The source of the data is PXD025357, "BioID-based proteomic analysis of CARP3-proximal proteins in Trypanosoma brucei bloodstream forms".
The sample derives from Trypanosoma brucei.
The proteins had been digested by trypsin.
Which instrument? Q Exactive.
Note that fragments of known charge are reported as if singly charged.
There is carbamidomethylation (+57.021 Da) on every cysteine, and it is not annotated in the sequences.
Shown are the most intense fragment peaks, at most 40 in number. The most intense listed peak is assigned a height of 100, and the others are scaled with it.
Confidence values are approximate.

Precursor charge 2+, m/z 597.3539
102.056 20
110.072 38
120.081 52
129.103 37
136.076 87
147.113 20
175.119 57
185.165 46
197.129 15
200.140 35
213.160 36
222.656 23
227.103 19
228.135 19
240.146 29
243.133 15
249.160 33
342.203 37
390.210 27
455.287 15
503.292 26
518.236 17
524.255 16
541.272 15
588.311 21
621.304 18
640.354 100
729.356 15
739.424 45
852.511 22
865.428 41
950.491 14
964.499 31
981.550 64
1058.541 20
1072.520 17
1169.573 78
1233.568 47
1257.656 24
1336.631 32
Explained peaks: y6 = 640.354 | y9 = 981.550 | y1 = 175.119 | a2 = 185.165 | y7 = 739.424 | imm H = 110.072 | b3 = 342.203 | b2 = 213.160 | y4 = 390.210 | y5 = 503.292 | y8 = 852.511 | imm E = 102.056 | b4 = 455.287
Rank 1: VLELVHLGSAR - 99%
PTMs: none; Chemical formula: C53H92N16O15; Calculated monoisotopic mass: 1192.6928 Da; Precursor error: +0.4 ppm; Intensity explained: 40%; Bonds covered: 7 of 10; Protein: Uncharacterized protein (Tb11.01.5780, Q382B8); Position in protein: 501-511; Protein's organism: Trypanosoma brucei; Observed mass: 1192.693 Da